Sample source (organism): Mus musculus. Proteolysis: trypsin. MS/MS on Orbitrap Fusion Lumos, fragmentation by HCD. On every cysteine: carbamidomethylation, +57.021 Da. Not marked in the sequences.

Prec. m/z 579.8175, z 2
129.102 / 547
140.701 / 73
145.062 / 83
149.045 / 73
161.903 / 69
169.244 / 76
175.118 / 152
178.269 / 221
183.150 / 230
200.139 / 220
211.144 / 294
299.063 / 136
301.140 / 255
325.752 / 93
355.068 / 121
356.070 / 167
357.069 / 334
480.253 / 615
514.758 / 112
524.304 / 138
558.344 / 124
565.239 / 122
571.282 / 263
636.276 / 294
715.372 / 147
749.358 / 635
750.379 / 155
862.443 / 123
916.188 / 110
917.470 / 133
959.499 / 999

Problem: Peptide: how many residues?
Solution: Residue count: 10.

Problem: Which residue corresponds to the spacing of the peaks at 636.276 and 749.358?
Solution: The observed gap, 113.082, agrees with the residue mass of leucine or isoleucine (L/I), 113.084.

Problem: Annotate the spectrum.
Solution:
175.118: y1
183.150: internal PI-28
200.139: b2
211.144: internal PI
480.253: y8^2
524.304: internal PIIAE
565.239: y4
636.276: y5
749.358: y6
862.443: y7
959.499: y8

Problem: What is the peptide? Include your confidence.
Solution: AKPIIAETCR [firm, 99%]

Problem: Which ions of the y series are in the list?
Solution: y1, y4, y5, y6, y7 and y8.

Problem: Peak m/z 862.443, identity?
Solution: m/z: 862.443 | Ion: y7 | Description: the last 7 residues (IIAETCR), charge 1+

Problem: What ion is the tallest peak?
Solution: For m/z 959.499, the assignment is y8: the last 8 residues (PIIAETCR), charge 1+.